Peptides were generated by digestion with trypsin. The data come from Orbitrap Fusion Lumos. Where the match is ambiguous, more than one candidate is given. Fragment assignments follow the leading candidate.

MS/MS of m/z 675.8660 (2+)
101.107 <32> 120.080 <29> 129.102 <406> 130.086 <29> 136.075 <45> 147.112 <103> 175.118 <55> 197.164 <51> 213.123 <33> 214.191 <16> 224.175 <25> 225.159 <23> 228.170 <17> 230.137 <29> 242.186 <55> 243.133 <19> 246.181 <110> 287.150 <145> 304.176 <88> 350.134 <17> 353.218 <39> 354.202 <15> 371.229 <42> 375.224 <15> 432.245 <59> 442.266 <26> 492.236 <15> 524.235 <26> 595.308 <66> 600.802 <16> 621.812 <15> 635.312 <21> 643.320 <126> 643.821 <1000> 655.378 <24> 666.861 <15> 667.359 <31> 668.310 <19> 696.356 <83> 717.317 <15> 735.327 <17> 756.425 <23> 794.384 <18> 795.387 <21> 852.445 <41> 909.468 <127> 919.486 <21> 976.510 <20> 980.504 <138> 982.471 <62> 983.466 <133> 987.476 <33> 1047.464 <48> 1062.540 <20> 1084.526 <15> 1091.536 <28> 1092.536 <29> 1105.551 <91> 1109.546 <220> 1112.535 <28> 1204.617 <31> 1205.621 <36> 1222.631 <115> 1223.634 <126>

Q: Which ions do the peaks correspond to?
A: {"147.112": "y1", "246.181": "y2", "375.224": "y3", "432.245": "y4", "595.308": "y5", "696.356": "y6", "852.445": "y8", "909.468": "y9", "980.504": "y10", "1109.546": "y11", "1222.631": "y12", "242.186": "b2", "371.229": "b3", "442.266": "b4", "655.378": "b7", "756.425": "b8", "919.486": "b9", "976.510": "b10", "1105.551": "b11", "1204.617": "b12", "129.102": "y1-18", "130.086": "y1-17", "228.170": "y2-18", "1091.536": "y11-18", "224.175": "b2-18", "225.159": "b2-17", "353.218": "b3-18", "354.202": "b3-17", "101.107": "a1", "214.191": "a2", "666.861": "prec-18^2", "667.359": "prec-17^2", "243.133": "int(LE)", "350.134": "int(YGE)", "136.075": "immonium Y", "1092.536": "y11-18 isotope", "1205.621": "b12 isotope", "1223.634": "y12 isotope"}

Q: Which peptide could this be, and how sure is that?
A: KLEAGGVTYGEVK (99%)

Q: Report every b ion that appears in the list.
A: b2, b3, b4, b7, b8, b9, b10, b11 and b12.

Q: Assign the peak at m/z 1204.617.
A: It is b12 at m/z 1204.617: the first 12 residues (KLEAGGVTYGEV), charge 1+.

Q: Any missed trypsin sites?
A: Count: 1. Location: after K1.

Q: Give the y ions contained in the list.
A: y1, y2, y3, y4, y5, y6, y8, y9, y10, y11 and y12.